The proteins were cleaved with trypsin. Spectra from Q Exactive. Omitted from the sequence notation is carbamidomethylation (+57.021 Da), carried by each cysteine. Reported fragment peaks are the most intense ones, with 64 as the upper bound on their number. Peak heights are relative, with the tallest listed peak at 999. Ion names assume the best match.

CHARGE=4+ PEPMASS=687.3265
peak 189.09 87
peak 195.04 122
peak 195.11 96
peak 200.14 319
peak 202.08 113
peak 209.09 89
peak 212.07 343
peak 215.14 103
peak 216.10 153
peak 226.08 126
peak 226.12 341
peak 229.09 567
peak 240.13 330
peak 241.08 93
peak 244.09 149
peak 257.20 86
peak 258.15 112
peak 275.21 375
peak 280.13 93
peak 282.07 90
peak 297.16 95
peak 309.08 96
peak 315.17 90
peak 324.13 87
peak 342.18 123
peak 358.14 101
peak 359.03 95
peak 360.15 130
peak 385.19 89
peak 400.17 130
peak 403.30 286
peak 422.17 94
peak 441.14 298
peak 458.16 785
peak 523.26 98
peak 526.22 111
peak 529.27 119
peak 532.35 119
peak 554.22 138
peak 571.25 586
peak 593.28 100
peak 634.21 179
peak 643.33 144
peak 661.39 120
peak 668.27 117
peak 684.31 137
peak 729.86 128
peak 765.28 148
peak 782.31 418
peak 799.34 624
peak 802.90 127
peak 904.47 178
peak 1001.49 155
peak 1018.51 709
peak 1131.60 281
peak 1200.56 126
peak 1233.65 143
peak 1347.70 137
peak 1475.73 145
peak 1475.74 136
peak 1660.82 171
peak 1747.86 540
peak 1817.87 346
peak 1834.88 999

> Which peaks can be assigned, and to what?
y2: 275.21
y3: 403.30
y4: 532.35
y5: 661.39
y7: 904.47
y8: 1018.51
y9: 1131.60
y12: 1475.73
y14: 1660.82
y15: 1747.86
y16: 1834.88
b4: 458.16
b5: 571.25
b7: 799.34
y2-18: 257.20
y8-17: 1001.49
y12-17^2: 729.86
y16-17: 1817.87
b2-18: 212.07
b4-17: 441.14
b5-17: 554.22
b6-17: 668.27
b7-17: 782.31
a2: 202.08
int TI: 215.14
int NT: 216.10
int EN-18: 226.08
int NN: 229.09
int EK-18: 240.13
int EN: 244.09
int EK: 258.15
int NLS-18: 297.16
int NLS: 315.17
int NNI: 342.18
int NNE: 358.14
int SSGQ: 360.15

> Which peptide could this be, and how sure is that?
NDNNINNLSSGQENTINNEEEKKK
Match confidence: 0.98

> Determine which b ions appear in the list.
b4, b5 and b7.